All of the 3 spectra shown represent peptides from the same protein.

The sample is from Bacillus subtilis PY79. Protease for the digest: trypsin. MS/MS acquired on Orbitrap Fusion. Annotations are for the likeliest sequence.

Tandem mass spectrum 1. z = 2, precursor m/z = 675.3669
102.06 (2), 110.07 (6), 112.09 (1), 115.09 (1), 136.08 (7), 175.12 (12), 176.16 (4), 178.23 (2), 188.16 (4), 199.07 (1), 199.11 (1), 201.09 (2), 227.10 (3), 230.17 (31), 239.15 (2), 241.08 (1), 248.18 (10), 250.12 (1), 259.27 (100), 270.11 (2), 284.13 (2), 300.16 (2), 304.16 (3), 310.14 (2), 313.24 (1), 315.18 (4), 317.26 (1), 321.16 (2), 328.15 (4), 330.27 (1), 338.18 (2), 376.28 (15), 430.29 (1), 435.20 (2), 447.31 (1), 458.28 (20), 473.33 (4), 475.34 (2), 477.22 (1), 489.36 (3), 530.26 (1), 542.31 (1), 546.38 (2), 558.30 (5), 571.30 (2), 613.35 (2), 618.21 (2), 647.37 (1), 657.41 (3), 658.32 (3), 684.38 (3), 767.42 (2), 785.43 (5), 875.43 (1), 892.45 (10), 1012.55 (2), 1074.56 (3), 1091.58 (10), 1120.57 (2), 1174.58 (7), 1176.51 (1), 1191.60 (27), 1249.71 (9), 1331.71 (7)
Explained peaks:
mz,ion
102.06,immonium E
112.09,immonium R-NH3
136.08,immonium Y
175.12,y(1)
230.17,tag ion
321.16,y(2)-NH3
338.18,y(2)
430.29,a(1)
435.20,y(3)-NH3
458.28,b(1)
684.38,b(3)
767.42,b(4)-H2O
785.43,b(4)
875.43,y(7)-NH3
892.45,y(7)
1012.55,b(6)
Potential peptides: {"(+229.16)-K(+100.02)PETINYR": "90%"}

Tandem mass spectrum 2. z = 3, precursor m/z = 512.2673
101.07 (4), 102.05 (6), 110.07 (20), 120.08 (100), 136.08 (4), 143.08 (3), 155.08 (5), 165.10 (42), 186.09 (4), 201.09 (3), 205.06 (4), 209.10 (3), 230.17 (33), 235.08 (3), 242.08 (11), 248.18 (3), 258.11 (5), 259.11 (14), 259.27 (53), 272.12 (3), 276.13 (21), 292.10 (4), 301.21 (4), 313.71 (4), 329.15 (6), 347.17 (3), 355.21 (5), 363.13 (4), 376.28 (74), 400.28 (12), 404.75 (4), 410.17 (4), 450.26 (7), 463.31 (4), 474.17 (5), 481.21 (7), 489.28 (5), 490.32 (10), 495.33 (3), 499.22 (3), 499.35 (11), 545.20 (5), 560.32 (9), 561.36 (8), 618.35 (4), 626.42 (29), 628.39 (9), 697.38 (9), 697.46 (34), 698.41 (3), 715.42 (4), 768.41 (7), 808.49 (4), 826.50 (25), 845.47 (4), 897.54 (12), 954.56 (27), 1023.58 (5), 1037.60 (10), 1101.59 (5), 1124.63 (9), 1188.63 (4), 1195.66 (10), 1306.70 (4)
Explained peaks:
mz,ion
101.07,immonium Q
102.05,immonium E
110.07,immonium H
120.08,immonium F
201.09,internal AE
205.06,internal M(+15.99)G
230.17,tag ion
235.08,internal SM(+15.99)
258.11,internal GAE
259.11,b(2)-NH3
272.12,internal AEA
276.13,b(2)
292.10,internal SM(+15.99)G
313.71,y(3)++
329.15,internal GAEA
347.17,b(3)
363.13,internal ASM(+15.99)G
376.28,y(1)
404.75,y(5)-H2O++
495.33,y(2)-H2O
626.42,y(3)
697.46,y(4)
808.49,y(5)-H2O
826.50,y(5)
897.54,y(6)
954.56,y(7)
1037.60,y(8)-CH4SO
1101.59,y(8)
1124.63,y(9)-CH4SO
1188.63,y(9)
1195.66,y(10)-CH4SO
Potential peptides: {"FQASM(+15.99)GAEAIHK(+229.16)": "99%"}

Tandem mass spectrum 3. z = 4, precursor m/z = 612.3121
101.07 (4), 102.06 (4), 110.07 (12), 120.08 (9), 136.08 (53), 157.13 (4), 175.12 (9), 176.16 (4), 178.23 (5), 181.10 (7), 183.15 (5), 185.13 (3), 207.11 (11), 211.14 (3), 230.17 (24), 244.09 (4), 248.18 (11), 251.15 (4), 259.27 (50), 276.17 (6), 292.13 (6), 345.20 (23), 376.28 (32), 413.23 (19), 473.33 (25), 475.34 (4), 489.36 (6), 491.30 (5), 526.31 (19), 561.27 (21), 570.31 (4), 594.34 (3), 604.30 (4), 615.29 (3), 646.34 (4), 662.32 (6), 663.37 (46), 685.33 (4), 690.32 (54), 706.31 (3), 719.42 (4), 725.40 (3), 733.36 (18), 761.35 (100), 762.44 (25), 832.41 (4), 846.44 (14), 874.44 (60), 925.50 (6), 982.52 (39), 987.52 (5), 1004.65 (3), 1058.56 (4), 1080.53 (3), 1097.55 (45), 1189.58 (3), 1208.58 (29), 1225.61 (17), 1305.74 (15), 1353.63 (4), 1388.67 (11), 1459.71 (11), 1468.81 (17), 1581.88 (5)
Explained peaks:
mz,ion
101.07,immonium Q
102.06,immonium E
110.07,immonium H
136.08,immonium Y
157.13,internal AL-CO
175.12,y(1)
185.13,internal AL
230.17,tag ion
244.09,internal QN(+0.98)
251.15,internal HL
276.17,y(2)
292.13,internal YQ
345.20,b(1)
413.23,y(3)
526.31,y(4)
561.27,b(3)
604.30,y(10)-H2O++
646.34,y(5)-NH3
662.32,a(4)
663.37,y(5)
690.32,b(4)
733.36,a(5)
761.35,b(5)
762.44,y(6)
846.44,a(6)
874.44,b(6)
925.50,y(7)
982.52,y(8)
987.52,b(7)
1058.56,b(8)
1080.53,y(9)-NH3
1097.55,y(9)
1208.58,y(10)-NH3
1225.61,y(10)
1388.67,y(11)
1459.71,y(12)
Potential peptides: {"(+229.16)-N(+0.98)TDEALLAYQN(+0.98)GYVHLHTR": "99%"}

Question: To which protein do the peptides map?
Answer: DNA-directed RNA polymerase subunit beta' (rpoC, P37871).

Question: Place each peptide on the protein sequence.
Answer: KPETINYR (30-37), FQASMGAEAIHK (166-177), NTDEALLAYQNGYVHLHTR (518-536).

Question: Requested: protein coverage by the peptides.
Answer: 3%, that is 39 of 1199 residues.